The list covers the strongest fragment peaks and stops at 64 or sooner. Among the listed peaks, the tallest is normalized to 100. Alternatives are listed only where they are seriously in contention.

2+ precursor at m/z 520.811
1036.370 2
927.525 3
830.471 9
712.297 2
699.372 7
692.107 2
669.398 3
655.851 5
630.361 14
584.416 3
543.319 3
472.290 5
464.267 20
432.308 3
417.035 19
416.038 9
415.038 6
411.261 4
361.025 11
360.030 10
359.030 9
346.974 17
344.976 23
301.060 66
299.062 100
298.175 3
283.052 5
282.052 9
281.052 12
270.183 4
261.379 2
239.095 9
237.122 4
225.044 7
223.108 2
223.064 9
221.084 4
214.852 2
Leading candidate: LPK[+72.0211]SAPSIR (confidence 40%)
Precursor neutral mass: 1039.607 Da
Fragment matches: y4 (472.290) | y5 (543.319) | y6 (630.361) | y7 (830.471) | y8 (927.525) | y8^2+ (464.267) | b3 (411.261)

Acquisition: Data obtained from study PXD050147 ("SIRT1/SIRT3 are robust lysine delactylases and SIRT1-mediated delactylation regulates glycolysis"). The biological source of the sample is Homo sapiens. Recorded for this sample: strain: HepG2; material: cells; health: hepatoblastoma; genotype: SIRT1 knockout; extract: lysine lactylation peptide enrichment (pan anti-Kla). Peptides were produced with trypsin as the protease. Instrument: Q Exactive HF; fragmentation: HCD.